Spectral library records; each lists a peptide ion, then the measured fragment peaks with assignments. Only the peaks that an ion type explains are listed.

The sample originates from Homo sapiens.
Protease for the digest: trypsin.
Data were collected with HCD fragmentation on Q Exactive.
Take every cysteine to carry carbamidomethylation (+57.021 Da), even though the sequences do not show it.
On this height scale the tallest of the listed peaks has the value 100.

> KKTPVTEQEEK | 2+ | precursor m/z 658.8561
129.102; 57 [y1-H2O]
147.113; 5 [y1]
240.170; 4 [b2-NH3]
257.197; 26 [b2]
258.145; 6 [y2-H2O]
276.155; 7 [y2]
358.245; 18 [b3]
480.236; 5 [y8^2]
530.759; 3 [y9^2]
533.256; 4 [y4]
585.804; 4 [b10^2]
594.808; 6 [y10^2]
649.848; 23 [precursor-H2O^2]
662.297; 5 [y5]
763.345; 15 [y6]
959.466; 100 [y8]
1041.557; 7 [b9]
1042.503; 11 [y9-H2O]
1060.515; 64 [y9]
1170.602; 4 [b10]
1188.612; 14 [y10]
Confidence: 99%

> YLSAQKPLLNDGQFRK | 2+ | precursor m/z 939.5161
101.071; 5 [imm Q]
129.102; 9 [y1-H2O]
136.075; 7 [imm Y]
249.159; 12 [a2]
257.161; 5 [QK internal]
277.154; 12 [b2]
287.135; 7 [SAQ internal]
346.176; 5 [b3-H2O]
364.185; 5 [b3]
417.213; 6 [b4-H2O]
535.287; 3 [a5]
553.296; 5 [PLLND internal]
563.281; 6 [b5]
594.328; 4 [y10^2]
635.361; 19 [y5]
658.375; 6 [y11^2]
691.376; 4 [b6]
757.926; 4 [y13^2]
801.440; 11 [y14^2]
864.431; 8 [y7]
930.508; 4 [precursor-H2O^2]
931.004; 11 [precursor-NH3^2]
977.513; 4 [y8]
1170.624; 6 [y10-NH3]
1187.651; 100 [y10]
1243.668; 6 [b11]
1315.749; 17 [y11]
1443.806; 6 [y12]
1601.881; 4 [y14]
Confidence: 99%

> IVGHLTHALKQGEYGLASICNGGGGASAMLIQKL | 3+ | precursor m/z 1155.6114
242.150; 65 [GLA internal]
260.197; 100 [y2]
370.245; 62 [y3-H2O]
371.227; 54 [y3-NH3]
379.245; 32 [a4]
388.255; 56 [y3]
407.239; 47 [b4]
501.339; 55 [y4]
520.324; 40 [b5]
614.423; 45 [y5]
621.372; 25 [b6]
758.434; 27 [b7]
829.468; 62 [b8]
859.472; 42 [b16^2]
859.972; 56 [b16^2 13C]
894.990; 65 [b17^2]
895.491; 78 [b17^2 13C]
903.534; 29 [y8]
929.503; 40 [b18-H2O^2]
938.505; 49 [b18^2]
939.008; 64 [b18^2 13C]
942.552; 96 [b9]
986.043; 27 [b19-H2O^2]
986.542; 41 [b19-NH3^2]
995.048; 26 [b19^2]
995.549; 36 [b19^2 13C]
1070.650; 29 [b10]
1145.638; 29 [y12]
1202.657; 51 [y13]
1316.691; 60 [y14]
1384.770; 26 [b13]
1476.728; 86 [y15]
1676.850; 41 [y17]
1677.847; 48 [y17 13C]
Confidence: 99%

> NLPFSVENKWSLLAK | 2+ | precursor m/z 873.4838
120.081; 14 [imm F]
129.102; 21 [y1-H2O]
130.086; 11 [y1-NH3]
147.113; 19 [y1]
159.092; 4 [imm W]
200.139; 97 [a2]
201.123; 4 [y2-NH3]
217.134; 30 [PF-CO internal]
218.150; 28 [y2]
228.134; 18 [b2]
245.128; 20 [PF internal]
314.150; 9 [PFS-H2O internal]
325.187; 13 [b3]
331.233; 13 [y3]
332.160; 18 [PFS internal]
431.229; 3 [PFSV internal]
444.317; 5 [y4]
531.349; 11 [y5]
560.272; 6 [PFSVE internal]
637.857; 12 [y11^2]
674.310; 4 [PFSVEN internal]
711.392; 11 [y12^2]
717.431; 13 [y6]
750.912; 7 [y13-H2O^2]
751.409; 11 [y13-NH3^2]
759.918; 100 [y13^2]
816.461; 4 [y14^2]
816.961; 5 [y14^2 13C]
845.524; 8 [y7]
959.567; 13 [y8]
1088.608; 24 [y9]
1187.679; 13 [y10]
1257.688; 4 [y11-NH3]
1274.710; 31 [y11]
1421.781; 12 [y12]
1501.807; 4 [y13-NH3]
1518.829; 43 [y13]
Confidence: 99%